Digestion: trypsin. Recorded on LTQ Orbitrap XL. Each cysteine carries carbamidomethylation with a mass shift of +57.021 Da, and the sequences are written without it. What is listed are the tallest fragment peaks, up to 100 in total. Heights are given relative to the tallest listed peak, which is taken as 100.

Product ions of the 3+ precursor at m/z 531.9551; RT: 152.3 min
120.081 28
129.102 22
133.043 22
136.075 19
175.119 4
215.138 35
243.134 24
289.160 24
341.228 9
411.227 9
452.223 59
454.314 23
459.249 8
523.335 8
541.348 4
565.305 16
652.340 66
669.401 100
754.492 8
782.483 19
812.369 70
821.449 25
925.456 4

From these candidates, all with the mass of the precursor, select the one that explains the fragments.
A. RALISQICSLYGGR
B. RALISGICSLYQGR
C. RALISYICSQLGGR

A, that is, RALISQICSLYGGR. Matches (b and y ions) = 12 for A, 4 for B and 5 for C.

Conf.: very high
Fragment matches: imm(C(cam)) at 133.043 | imm(Y) at 136.075 | y1 at 175.119 | y3 at 289.160 | b3 at 341.228 | y4 at 452.223 | b4 at 454.314 | b5-H2O at 523.335 | b5 at 541.348 | y5 at 565.305 | y6 at 652.340 | b6 at 669.401 | a7 at 754.492 | b7 at 782.483 | y7 at 812.369 | y8 at 925.456